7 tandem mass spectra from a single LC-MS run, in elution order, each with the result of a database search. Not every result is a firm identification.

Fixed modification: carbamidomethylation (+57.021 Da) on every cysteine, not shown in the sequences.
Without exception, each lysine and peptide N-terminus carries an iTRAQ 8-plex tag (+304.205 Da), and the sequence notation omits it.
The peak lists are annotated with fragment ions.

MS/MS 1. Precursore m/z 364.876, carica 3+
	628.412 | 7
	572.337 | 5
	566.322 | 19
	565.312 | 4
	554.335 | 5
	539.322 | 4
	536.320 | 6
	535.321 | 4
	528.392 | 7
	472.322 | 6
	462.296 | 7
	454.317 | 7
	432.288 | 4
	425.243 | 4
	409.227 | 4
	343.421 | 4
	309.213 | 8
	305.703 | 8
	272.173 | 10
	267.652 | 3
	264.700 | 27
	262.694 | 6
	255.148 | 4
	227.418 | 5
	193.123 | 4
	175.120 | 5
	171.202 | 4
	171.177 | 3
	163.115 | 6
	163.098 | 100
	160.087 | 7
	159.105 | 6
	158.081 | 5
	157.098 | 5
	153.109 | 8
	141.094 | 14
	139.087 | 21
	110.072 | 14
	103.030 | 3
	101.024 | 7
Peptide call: no reliable match
Measured neutral mass: 1091.606 Da

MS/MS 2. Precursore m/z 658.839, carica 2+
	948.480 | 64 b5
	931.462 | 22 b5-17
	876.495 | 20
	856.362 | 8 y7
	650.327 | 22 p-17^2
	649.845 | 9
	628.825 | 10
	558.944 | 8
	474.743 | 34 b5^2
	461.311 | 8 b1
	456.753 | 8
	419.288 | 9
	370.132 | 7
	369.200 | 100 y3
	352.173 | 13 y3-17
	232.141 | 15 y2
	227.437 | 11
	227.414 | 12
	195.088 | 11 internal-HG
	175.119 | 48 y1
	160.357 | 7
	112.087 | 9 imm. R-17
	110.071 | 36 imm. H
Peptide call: REWGDHGR
Confidence: 0.75
Alternative assignments: none in contention
Measured neutral mass: 1315.663 Da

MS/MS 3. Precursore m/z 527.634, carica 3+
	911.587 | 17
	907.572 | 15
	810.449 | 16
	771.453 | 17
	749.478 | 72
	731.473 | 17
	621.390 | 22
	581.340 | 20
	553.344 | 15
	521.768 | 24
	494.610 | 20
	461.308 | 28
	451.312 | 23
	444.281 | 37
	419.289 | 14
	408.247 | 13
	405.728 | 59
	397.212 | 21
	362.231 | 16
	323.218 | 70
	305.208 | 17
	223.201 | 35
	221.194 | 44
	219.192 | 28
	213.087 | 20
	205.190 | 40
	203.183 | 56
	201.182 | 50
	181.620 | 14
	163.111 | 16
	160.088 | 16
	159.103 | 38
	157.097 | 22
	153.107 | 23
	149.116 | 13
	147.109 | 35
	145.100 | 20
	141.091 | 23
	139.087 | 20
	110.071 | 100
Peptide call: no reliable match
Measured neutral mass: 1579.880 Da

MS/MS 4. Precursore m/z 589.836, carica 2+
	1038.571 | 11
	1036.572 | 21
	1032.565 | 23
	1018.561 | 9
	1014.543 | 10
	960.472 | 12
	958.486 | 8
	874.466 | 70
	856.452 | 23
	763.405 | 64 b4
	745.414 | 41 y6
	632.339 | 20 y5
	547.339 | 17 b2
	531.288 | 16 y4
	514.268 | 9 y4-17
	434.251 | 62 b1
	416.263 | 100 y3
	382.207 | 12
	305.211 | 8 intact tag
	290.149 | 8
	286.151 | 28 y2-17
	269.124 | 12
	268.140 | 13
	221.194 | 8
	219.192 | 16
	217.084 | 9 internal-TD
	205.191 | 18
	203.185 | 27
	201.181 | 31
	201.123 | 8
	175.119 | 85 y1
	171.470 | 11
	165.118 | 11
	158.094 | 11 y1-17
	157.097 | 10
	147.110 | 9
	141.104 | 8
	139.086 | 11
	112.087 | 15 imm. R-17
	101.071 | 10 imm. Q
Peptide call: ELTDLQR
Confidence: 0.75
Alternative assignments: none in contention
Measured neutral mass: 1177.657 Da

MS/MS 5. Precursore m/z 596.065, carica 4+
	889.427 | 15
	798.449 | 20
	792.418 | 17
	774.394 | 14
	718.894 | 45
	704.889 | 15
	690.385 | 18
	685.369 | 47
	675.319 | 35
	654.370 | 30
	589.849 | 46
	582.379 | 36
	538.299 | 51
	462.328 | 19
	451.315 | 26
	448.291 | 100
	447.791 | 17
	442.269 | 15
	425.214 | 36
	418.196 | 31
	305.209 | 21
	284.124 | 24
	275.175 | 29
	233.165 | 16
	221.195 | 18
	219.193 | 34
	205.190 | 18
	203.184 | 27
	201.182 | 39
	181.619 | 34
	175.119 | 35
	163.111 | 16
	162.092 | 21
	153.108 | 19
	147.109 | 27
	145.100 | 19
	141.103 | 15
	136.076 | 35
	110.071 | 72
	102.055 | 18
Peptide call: no confident match
Measured neutral mass: 2380.231 Da

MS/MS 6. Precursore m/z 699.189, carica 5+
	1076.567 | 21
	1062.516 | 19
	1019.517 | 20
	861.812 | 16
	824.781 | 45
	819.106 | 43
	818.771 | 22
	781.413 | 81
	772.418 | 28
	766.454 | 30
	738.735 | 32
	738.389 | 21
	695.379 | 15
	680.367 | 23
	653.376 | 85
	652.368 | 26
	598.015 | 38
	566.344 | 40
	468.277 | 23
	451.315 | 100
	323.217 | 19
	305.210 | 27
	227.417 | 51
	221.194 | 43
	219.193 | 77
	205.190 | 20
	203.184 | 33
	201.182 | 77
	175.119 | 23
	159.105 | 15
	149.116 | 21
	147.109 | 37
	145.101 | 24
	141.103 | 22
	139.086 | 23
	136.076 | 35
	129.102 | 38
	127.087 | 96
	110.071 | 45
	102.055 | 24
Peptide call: no confident match
Measured neutral mass: 3490.909 Da

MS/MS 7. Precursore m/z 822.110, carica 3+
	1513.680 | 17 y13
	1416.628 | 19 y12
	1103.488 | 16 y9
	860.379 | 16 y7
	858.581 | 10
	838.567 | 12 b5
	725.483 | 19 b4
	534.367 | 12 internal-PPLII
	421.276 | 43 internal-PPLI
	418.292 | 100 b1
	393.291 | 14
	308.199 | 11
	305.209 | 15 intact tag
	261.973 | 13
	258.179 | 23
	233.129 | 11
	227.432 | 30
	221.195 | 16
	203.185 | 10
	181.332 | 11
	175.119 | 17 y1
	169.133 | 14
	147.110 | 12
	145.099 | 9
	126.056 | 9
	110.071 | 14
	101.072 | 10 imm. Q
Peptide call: LPPLIIPPSEGWGQQEQDR
Confidence: 0.90
Alternative assignments: none in contention
Formula: C104[13C]7H174N29[15N]O33; Cleavages seen: 8 of 18; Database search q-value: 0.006; Protein: ERBB receptor feedback inhibitor 1 (ERRFI1, A0A8C2RP99); Measured neutral mass: 2463.308 Da

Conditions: Species sampled: Capra hircus. Sample conditions: strain: Anhui white goat; material: ovary; itraq mix: prepubertal and pubertal ovaries. enzyme=trypsin. The instrument was Q Exactive HF.